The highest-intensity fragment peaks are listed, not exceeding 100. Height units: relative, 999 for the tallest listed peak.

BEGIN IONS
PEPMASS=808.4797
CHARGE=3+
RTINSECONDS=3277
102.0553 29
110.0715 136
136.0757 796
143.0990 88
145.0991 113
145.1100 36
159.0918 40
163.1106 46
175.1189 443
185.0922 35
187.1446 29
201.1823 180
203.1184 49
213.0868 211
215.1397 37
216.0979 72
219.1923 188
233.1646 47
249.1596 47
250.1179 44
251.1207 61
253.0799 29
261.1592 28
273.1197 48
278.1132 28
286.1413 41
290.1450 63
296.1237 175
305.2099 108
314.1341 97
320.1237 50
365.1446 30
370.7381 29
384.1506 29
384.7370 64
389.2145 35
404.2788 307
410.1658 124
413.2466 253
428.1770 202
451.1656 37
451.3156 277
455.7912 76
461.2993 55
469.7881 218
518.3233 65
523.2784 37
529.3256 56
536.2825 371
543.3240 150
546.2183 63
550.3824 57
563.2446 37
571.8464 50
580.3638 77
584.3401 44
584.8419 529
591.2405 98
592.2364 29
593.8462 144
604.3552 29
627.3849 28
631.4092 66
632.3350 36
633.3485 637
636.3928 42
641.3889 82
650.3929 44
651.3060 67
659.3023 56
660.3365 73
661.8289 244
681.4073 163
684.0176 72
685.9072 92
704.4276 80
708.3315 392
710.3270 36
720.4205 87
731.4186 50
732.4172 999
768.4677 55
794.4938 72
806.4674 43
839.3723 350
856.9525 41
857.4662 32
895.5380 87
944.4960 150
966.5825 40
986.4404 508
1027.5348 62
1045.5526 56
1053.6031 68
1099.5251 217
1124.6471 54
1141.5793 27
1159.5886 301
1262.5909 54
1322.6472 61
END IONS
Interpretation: [+304.2054]-VNLHGLFTIASATLTEK[+304.2054]
Confidence in the match: 0.99
Other contenders: none
Modifications: an iTRAQ 8-plex tag on the N-terminus and an iTRAQ 8-plex tag on K17
Precursor error: +5.3 ppm
Bond coverage: 16 of 16
Protein: Heat shock protein (C7M84_002199, A0A3R7MCL9)
Precursor neutral mass: 2422.417 Da
Order not shown by the fragments: none
Ion assignments:
m/z 451.3156: y1
m/z 580.3638: y2
m/z 681.4073: y3
m/z 794.4938: y4
m/z 895.5380: y5
m/z 966.5825: y6
m/z 1053.6031: y7
m/z 1124.6471: y8
m/z 404.2788: b1
m/z 518.3233: b2
m/z 631.4092: b3
m/z 768.4677: b4
m/z 384.7370: b4^2
m/z 413.2466: b5^2
m/z 469.7881: b6^2
m/z 543.3240: b7^2
m/z 593.8462: b8^2
m/z 650.3929: b9^2
m/z 685.9072: b10^2
m/z 584.8419: b8-18^2
m/z 641.3889: b9-18^2
m/z 720.4205: b11-18^2
m/z 806.4674: b13-18^2
m/z 102.0553: Imm-E
m/z 110.0715: Imm-H
m/z 305.2099: intact tag

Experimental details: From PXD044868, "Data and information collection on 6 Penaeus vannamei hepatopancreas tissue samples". Material from Penaeus vannamei was analysed. Sample conditions: material: hepatopancreas; treatment: white spot syndrome virus infection; time: 12 h post infection. Peptides were generated by digestion with trypsin. Instrument = Q Exactive HF.